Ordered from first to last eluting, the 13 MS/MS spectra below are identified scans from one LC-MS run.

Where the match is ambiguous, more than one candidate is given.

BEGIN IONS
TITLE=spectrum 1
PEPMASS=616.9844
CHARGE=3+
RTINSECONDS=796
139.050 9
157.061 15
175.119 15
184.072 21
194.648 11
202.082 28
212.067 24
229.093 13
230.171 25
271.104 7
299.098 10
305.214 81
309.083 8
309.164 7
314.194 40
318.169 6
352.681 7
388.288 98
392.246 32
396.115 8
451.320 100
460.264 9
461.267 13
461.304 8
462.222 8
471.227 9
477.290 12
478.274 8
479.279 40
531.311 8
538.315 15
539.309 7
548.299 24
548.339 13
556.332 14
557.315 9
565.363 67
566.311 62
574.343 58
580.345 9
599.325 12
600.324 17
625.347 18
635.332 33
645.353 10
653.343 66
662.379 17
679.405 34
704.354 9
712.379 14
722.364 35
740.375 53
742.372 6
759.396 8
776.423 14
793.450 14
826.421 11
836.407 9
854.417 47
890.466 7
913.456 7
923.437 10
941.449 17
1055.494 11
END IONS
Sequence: [TMTpro]-SSSSSNSNNNNK[TMTpro] picked at isotope +1, high, 99%
Bonds covered: 11 of 11
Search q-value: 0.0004
What each peak is:
* 451.320 = y1
* 305.214 = intact tag
* 565.363 = y2
* 653.343 = b4
* 566.311 = b3
* 740.375 = b5
* 854.417 = b6
* 479.279 = b2
* 722.364 = b5-H2O
* 679.405 = y3
* 635.332 = b4-H2O
* 392.246 = b1
* 202.082 = internal-SN
* 548.299 = b3-H2O
* 184.072 = internal-SN-H2O
* 625.347 = a4
* 662.379 = y3-NH3
* 941.449 = b7
* 538.315 = a3
* 712.379 = a5
* 776.423 = y4-NH3
* 793.450 = y4
* 461.267 = b2-H2O
* 229.093 = internal-NN
* 548.339 = y2-NH3
* 826.421 = a6
* 1055.494 = b8
* 923.437 = b7-H2O
* 836.407 = b6-H2O
* 913.456 = a7
* 890.466 = y5-NH3

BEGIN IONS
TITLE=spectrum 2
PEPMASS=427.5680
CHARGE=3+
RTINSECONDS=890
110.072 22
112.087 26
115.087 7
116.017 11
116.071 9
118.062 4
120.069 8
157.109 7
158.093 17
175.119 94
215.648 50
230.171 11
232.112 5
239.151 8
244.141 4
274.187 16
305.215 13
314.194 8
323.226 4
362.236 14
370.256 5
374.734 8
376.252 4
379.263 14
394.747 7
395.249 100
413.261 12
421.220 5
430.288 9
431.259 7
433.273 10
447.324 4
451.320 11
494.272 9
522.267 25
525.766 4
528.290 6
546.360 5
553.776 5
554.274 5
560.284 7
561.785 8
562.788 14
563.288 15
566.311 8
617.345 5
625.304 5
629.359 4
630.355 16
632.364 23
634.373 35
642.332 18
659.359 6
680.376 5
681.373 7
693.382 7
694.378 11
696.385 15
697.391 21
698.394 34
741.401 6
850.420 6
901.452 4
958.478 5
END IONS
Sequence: [TMTpro]-GC[Carbamidomethyl]VNDVRR picked at isotope +1, high, 98%
Bonds covered: 5 of 7
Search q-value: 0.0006
What each peak is:
* 175.119 = y1
* 215.648 = y3(2+)
* 112.087 = Imm-R-NH3
* 522.267 = b2
* 642.332 = y5-NH3
* 158.093 = y1-NH3
* 362.236 = b1
* 305.215 = intact tag
* 413.261 = y3-NH3
* 494.272 = a2
* 430.288 = y3
* 314.194 = y2-NH3
* 157.109 = y1-H2O
* 528.290 = y4-NH3
* 659.359 = y5
* 741.401 = y6-NH3

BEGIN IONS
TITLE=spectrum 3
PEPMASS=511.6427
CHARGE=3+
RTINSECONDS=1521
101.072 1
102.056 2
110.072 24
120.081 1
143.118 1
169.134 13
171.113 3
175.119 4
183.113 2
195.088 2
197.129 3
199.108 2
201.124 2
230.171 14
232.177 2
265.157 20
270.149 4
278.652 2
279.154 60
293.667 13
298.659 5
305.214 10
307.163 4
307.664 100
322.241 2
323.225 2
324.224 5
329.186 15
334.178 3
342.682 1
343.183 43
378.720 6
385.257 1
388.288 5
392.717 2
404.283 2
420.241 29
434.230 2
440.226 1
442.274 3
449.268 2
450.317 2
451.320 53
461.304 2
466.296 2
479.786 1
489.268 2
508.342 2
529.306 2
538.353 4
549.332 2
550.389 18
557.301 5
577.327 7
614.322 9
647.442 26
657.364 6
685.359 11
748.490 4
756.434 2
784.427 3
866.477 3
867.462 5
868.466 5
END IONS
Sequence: [TMTpro]-DHGAVTPVK[TMTpro] picked at isotope +1, high, 99%
Bonds covered: 8 of 8
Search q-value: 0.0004
What each peak is:
* 307.664 = b3(2+)
* 279.154 = b2(2+)
* 451.320 = y1
* 343.183 = b4(2+)
* 420.241 = b1
* 647.442 = y3
* 110.072 = Imm-H
* 550.389 = y2
* 169.134 = internal-PV-CO
* 685.359 = b4
* 305.214 = intact tag
* 614.322 = b3
* 657.364 = a4
* 298.659 = b3-H2O(2+)
* 557.301 = b2
* 324.224 = y3(2+)
* 868.466 = b6-H2O 13C
* 867.462 = b6-H2O
* 270.149 = b2-H2O(2+)
* 748.490 = y4
* 171.113 = internal-AV
* 197.129 = internal-PV
* 334.178 = b4-H2O(2+)
* 784.427 = b5
* 529.306 = a2
* 199.108 = internal-TP
* 392.717 = b5(2+)
* 201.124 = internal-VT
* 756.434 = a5
* 195.088 = internal-HG
* 183.113 = internal-VT-H2O
* 143.118 = internal-AV-CO

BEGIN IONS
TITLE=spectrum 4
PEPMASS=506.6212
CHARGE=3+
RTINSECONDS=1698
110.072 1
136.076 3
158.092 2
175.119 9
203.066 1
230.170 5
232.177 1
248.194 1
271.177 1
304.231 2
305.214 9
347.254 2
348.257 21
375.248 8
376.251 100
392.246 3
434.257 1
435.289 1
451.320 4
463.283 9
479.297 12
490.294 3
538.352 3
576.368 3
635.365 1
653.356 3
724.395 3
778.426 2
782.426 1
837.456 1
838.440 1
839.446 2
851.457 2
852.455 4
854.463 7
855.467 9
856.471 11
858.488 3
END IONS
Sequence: [TMTpro]-SALSDSNSK[TMTpro] picked at isotope +1, fairly high, 90%
Bonds covered: 6 of 8
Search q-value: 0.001
What each peak is:
* 463.283 = b2
* 305.214 = intact tag
* 451.320 = y1
* 576.368 = b3
* 538.352 = y2
* 392.246 = b1
* 778.426 = b5
* 635.365 = y3-NH3
* 435.289 = a2

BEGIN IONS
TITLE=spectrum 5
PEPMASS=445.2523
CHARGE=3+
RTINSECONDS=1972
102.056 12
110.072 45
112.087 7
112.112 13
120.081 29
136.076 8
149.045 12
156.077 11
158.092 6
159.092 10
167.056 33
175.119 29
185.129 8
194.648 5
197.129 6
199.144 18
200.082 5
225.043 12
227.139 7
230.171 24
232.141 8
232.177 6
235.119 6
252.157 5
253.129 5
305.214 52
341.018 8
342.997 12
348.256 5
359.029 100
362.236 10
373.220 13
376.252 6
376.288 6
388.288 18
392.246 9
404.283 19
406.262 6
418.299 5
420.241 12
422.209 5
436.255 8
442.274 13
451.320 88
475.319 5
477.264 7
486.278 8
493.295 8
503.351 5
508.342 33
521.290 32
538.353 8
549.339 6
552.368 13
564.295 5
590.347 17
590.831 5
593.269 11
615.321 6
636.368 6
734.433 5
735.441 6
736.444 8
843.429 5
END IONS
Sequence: [TMTpro]-DGSGNFK[TMTpro] picked at isotope +1, fairly high, 90%
Bonds covered: 4 of 6
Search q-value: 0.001
What each peak is:
* 451.320 = y1
* 305.214 = intact tag
* 120.081 = Imm-F
* 420.241 = b1
* 392.246 = a1
* 477.264 = b2
* 564.295 = b3

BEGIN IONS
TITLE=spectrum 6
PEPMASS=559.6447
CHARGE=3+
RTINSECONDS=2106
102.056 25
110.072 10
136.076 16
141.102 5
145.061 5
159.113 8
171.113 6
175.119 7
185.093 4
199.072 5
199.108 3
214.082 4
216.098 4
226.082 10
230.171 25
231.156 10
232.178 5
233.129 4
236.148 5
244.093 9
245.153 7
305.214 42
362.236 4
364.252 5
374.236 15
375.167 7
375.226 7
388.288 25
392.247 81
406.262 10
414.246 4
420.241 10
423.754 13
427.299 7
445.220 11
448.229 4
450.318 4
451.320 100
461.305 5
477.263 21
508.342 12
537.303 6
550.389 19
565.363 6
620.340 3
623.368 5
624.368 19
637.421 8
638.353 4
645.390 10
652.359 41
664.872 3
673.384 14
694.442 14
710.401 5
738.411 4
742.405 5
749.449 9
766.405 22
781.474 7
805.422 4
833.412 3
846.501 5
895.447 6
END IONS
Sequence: [TMTpro]-SPYNESGSVK[TMTpro] picked at isotope +1, high, 99%
Bonds covered: 8 of 9
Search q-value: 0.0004
What each peak is:
* 451.320 = y1
* 392.247 = b1
* 305.214 = intact tag
* 652.359 = b3
* 102.056 = Imm-E
* 766.405 = b4
* 624.368 = a3
* 550.389 = y2
* 136.076 = Imm-Y
* 694.442 = y4
* 226.082 = internal-NE-H2O
* 244.093 = internal-NE
* 637.421 = y3
* 781.474 = y5
* 375.167 = internal-PYN
* 895.447 = b5
* 364.252 = a1
* 145.061 = internal-SG
* 461.305 = a2
* 738.411 = a4
* 216.098 = internal-NE-CO

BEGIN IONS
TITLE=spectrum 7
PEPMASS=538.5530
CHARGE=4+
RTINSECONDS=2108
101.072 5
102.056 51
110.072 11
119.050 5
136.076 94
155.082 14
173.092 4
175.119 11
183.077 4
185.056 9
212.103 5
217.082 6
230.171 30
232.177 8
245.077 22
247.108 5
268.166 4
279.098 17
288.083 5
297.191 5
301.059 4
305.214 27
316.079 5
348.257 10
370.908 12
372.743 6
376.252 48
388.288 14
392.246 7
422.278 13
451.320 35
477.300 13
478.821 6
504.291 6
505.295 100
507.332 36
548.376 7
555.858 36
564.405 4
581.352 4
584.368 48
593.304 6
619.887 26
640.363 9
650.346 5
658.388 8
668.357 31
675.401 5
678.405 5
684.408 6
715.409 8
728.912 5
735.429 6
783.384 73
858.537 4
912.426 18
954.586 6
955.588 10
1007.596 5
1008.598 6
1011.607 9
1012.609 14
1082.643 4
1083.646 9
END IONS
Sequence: [TMTpro]-AEYDEAGPGIVHRK[TMTpro] picked at isotope +1, high, 99%
Bonds covered: 12 of 13
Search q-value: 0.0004
What each peak is:
* 505.295 = b2
* 136.076 = Imm-Y
* 783.384 = b4
* 102.056 = Imm-E
* 376.252 = b1
* 584.368 = y8(2+)
* 507.332 = y6(2+)
* 555.858 = y7(2+)
* 451.320 = y1
* 668.357 = b3
* 305.214 = intact tag
* 619.887 = y9(2+)
* 245.077 = internal-DE
* 912.426 = b5
* 279.098 = internal-YD
* 155.082 = internal-GP
* 477.300 = a2
* 422.278 = y4(2+)
* 370.908 = y7(3+)
* 110.072 = Imm-H
* 348.257 = a1
* 640.363 = a3
* 504.291 = internal-PGIVH
* 684.408 = y10(2+)
* 217.082 = internal-DE-CO
* 478.821 = y5(2+)
* 372.743 = y3(2+)
* 212.103 = internal-GPG
* 650.346 = b3-H2O
* 675.401 = y10-H2O(2+)
* 268.166 = internal-PGI

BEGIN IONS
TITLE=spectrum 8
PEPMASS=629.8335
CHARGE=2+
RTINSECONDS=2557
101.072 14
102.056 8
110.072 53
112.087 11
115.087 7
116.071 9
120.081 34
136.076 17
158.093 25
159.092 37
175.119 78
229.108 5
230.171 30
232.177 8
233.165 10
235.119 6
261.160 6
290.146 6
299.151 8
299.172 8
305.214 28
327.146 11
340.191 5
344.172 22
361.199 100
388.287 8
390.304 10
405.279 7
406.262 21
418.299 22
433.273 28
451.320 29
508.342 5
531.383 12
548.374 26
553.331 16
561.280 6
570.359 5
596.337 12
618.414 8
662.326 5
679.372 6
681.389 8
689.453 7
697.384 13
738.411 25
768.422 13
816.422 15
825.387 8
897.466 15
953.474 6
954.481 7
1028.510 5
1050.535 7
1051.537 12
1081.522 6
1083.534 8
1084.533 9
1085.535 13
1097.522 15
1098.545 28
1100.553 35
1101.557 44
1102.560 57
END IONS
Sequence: [TMTpro]-QYTAEWR picked at isotope +1, high, 99%
Bonds covered: 6 of 6
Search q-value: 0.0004
What each peak is:
* 361.199 = y2
* 175.119 = y1
* 159.092 = Imm-W
* 433.273 = b1
* 305.214 = intact tag
* 158.093 = y1-NH3
* 344.172 = y2-NH3
* 136.076 = Imm-Y
* 897.466 = b5
* 101.072 = Imm-Q
* 768.422 = b4
* 697.384 = b3
* 596.337 = b2
* 112.087 = Imm-R-NH3
* 1084.533 = b6 13C
* 1083.534 = b6
* 825.387 = y6
* 102.056 = Imm-E
* 405.279 = a1
* 561.280 = y4
* 679.372 = b3-H2O
* 662.326 = y5

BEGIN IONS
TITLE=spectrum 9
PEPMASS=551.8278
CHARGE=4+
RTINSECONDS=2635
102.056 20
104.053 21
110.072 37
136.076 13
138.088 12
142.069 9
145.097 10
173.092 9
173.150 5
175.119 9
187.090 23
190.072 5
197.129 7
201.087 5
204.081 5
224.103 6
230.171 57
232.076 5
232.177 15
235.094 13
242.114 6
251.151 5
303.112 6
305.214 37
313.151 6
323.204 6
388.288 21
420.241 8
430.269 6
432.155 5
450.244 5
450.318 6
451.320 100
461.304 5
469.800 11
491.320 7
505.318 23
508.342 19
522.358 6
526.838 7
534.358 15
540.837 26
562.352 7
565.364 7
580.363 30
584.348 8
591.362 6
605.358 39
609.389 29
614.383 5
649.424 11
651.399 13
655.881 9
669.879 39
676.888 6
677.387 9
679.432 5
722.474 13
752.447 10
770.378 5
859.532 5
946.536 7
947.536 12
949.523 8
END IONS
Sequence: [TMTpro]-K[TMTpro]SNAAEEITAEK[TMTpro] picked at isotope +1, high, 99%
Bonds covered: 9 of 11
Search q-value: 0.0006
What each peak is:
* 451.320 = y1
* 605.358 = b6(2+)
* 669.879 = b7(2+)
* 305.214 = intact tag
* 580.363 = y2
* 540.837 = b5(2+)
* 505.318 = b4(2+)
* 102.056 = Imm-E
* 651.399 = y3
* 469.800 = b3(2+)
* 752.447 = y4
* 562.352 = y2-H2O

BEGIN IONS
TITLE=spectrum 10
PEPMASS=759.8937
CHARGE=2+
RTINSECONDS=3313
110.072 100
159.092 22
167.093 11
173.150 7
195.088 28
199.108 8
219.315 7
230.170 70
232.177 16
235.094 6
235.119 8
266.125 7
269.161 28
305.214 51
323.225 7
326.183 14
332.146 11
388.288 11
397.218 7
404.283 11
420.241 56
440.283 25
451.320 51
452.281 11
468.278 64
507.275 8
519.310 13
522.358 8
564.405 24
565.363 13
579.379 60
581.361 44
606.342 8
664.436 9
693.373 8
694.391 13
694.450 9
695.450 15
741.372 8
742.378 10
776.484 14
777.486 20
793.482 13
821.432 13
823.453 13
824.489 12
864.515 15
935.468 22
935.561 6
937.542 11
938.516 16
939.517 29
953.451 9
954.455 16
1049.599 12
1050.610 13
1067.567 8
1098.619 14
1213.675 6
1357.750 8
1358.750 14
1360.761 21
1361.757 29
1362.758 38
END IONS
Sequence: [TMTpro]-VDSSQNWAGHI picked at isotope +1, fairly high, 95%
Bonds covered: 9 of 10
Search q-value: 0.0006
What each peak is:
* 110.072 = Imm-H
* 305.214 = intact tag
* 269.161 = y2
* 159.092 = Imm-W
* 935.468 = b6
* 326.183 = y3
* 519.310 = b2
* 821.432 = b5
* 404.283 = b1
* 693.373 = b4
* 606.342 = b3
* 397.218 = y4

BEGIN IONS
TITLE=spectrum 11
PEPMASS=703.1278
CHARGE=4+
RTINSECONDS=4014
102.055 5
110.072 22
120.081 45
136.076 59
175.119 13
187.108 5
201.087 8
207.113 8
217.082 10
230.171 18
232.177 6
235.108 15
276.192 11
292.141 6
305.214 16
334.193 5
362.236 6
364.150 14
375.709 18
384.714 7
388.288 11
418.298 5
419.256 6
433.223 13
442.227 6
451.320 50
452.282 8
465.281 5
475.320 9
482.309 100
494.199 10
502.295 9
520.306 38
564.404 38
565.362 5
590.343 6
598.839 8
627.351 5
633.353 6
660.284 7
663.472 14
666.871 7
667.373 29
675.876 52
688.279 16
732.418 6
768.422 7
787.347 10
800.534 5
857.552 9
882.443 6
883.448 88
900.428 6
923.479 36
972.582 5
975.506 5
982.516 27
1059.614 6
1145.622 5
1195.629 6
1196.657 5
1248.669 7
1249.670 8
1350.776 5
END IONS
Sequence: [TMTpro]-GGTFTDVYAEIPGHSDGHVLK[TMTpro] picked at isotope +1, high, 99%
Bonds covered: 18 of 20
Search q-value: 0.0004
What each peak is:
* 883.448 = b6
* 136.076 = Imm-Y
* 675.876 = y10(2+)
* 451.320 = y1
* 120.081 = Imm-F
* 564.404 = y2
* 520.306 = b3
* 667.373 = b4
* 982.516 = b7
* 110.072 = Imm-H
* 305.214 = intact tag
* 235.108 = internal-YA
* 663.472 = y3
* 364.150 = internal-FTD
* 494.199 = internal-PGHSD
* 217.082 = internal-TD
* 502.295 = b3-H2O
* 857.552 = y5
* 598.839 = y8(2+)
* 201.087 = internal-AE
* 207.113 = internal-YA-CO
* 666.871 = y10-H2O(2+)
* 768.422 = b5
* 419.256 = b2
* 1195.629 = y19(2+)
* 362.236 = b1
* 292.141 = internal-PGH
* 732.418 = y11(2+)
* 1059.614 = y7
* 102.055 = Imm-E
* 800.534 = y4
* 627.351 = y9(2+)
* 972.582 = y6

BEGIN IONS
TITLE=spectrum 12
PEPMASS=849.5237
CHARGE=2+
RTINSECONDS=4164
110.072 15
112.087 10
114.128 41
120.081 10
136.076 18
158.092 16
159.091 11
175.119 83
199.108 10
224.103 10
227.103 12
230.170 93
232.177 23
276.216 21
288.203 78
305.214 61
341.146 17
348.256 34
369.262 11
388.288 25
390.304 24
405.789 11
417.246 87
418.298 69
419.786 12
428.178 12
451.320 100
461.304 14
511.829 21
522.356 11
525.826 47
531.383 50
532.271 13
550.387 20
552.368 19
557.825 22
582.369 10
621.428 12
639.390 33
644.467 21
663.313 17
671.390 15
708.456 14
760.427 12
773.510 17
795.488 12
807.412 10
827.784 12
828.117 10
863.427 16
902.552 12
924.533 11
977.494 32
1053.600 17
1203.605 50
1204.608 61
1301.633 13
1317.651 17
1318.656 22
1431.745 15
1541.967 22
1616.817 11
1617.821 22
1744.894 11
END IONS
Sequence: [TMTpro]-LLIEESSAVK[TMTpro] picked at isotope +1, high, 99%
Bonds covered: 9 of 9
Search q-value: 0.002
What each peak is:
* 451.320 = y1
* 418.298 = b1
* 305.214 = intact tag
* 531.383 = b2
* 390.304 = a1
* 644.467 = b3
* 550.387 = y2
* 773.510 = b4
* 708.456 = y4
* 621.428 = y3
* 795.488 = y5
* 902.552 = b5
* 924.533 = y6

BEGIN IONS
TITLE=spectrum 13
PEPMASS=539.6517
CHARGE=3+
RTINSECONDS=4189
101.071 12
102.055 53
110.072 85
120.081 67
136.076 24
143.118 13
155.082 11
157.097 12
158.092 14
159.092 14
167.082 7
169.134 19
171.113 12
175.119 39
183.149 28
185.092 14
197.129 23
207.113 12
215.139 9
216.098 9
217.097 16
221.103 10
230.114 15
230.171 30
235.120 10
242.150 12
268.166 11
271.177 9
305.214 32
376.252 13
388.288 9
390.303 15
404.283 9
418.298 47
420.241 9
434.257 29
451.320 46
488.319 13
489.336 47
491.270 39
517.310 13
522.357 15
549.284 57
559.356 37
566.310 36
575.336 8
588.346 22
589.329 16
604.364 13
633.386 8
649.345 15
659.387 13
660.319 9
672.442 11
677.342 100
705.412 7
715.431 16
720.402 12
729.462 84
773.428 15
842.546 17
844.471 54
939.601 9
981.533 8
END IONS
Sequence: [TMTpro]-EDQPLGIAVTLR picked at isotope +1, high, 99%
Bonds covered: 9 of 11
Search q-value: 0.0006
What each peak is:
* 677.342 = b3
* 729.462 = y7
* 549.284 = b2
* 102.055 = Imm-E
* 175.119 = y1
* 559.356 = y5
* 305.214 = intact tag
* 434.257 = b1
* 842.546 = y8
* 649.345 = a3
* 158.092 = y1-NH3
* 488.319 = y4
* 101.071 = Imm-Q
* 242.150 = internal-GIA
* 268.166 = internal-PLG
* 672.442 = y6
* 939.601 = y9
* 271.177 = y2-NH3
* 660.319 = b3-NH3

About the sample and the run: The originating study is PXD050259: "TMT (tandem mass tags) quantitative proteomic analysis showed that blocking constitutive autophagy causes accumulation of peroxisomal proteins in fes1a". Sample: Arabidopsis thaliana. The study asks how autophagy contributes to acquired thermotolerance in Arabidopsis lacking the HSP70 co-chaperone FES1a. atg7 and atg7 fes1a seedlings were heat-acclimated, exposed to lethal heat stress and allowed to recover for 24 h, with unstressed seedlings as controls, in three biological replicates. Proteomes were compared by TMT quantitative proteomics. Experimental condition: material: seedlings; medium: MS solid medium. Digestion of the proteins employed trypsin. Spectra were recorded on Q Exactive HF using HCD fragmentation.